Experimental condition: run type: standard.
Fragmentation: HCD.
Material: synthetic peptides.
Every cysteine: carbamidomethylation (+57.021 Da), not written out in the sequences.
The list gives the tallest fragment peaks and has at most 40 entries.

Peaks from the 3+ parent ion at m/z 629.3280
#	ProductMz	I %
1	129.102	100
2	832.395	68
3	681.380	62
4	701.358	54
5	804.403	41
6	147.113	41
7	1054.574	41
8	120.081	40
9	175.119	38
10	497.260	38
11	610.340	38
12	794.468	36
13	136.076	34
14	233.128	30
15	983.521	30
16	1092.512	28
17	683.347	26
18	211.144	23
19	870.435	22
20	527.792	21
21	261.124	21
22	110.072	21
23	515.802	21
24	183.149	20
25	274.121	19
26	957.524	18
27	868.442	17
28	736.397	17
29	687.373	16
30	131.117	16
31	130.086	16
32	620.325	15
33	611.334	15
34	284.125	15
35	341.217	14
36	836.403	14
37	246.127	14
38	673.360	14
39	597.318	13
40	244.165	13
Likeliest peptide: RSVPSSSMPYLALAHNR [high, 99%]
Mass error: -0.4 ppm | Stretches of unproven order: R1-S7, A14-N16
Labelled peaks:
m/z 110.07: imm H
m/z 136.08: imm Y
m/z 175.12: y1
m/z 233.13: internal-PY-CO
m/z 261.12: internal-PY
m/z 497.26: y4
m/z 527.79: y9++
m/z 610.34: y5
m/z 673.36: a7
m/z 681.38: y6
m/z 683.35: b7-H2O
m/z 701.36: b7
m/z 794.47: y7
m/z 804.40: a8
m/z 832.40: b8
m/z 957.52: y8
m/z 1054.57: y9
m/z 1092.51: b10